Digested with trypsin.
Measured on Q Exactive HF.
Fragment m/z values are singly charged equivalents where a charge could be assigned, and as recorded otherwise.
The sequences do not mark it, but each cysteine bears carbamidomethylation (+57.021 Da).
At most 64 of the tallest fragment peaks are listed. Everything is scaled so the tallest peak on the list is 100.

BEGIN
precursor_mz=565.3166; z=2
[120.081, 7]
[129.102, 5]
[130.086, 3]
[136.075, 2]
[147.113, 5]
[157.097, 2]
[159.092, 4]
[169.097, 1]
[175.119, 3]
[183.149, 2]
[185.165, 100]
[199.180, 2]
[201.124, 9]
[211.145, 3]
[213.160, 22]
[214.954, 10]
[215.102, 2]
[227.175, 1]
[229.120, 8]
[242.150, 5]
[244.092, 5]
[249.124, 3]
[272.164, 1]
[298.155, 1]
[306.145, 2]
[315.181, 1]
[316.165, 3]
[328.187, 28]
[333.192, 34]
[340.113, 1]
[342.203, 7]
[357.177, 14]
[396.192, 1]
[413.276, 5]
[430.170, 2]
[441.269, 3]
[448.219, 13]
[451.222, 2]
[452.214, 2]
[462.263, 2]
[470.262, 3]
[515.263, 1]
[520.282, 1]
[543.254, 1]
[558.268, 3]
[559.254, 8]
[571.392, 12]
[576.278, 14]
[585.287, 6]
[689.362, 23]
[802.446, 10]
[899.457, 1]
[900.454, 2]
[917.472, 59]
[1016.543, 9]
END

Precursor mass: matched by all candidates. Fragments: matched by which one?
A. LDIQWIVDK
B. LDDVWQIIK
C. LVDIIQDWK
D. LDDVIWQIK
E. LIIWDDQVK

Best fit: C

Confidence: secure, 99%
Fragment assignments: y1 (147.11), y2 (333.19), y3 (448.22), y4 (576.28), y5 (689.36), y6 (802.45), y7 (917.47), y8 (1016.54), b2 (213.16), b3 (328.19), b4 (441.27), y1-H2O (129.10), y1-NH3 (130.09), y2-H2O (315.18), y2-NH3 (316.17), y4-H2O (558.27), y4-NH3 (559.25), y7-H2O (899.46), y7-NH3 (900.45), a2 (185.17), a4 (413.28), internal-II-CO (199.18), internal-DI-CO (201.12), internal-VD (215.10), internal-II (227.18), internal-DI (229.12), internal-IQ (242.15), internal-QD (244.09), internal-DII (342.20), internal-IQD (357.18), internal-QDW (430.17), internal-DIIQ (470.26), internal-IQDW (543.25), W immonium (159.09)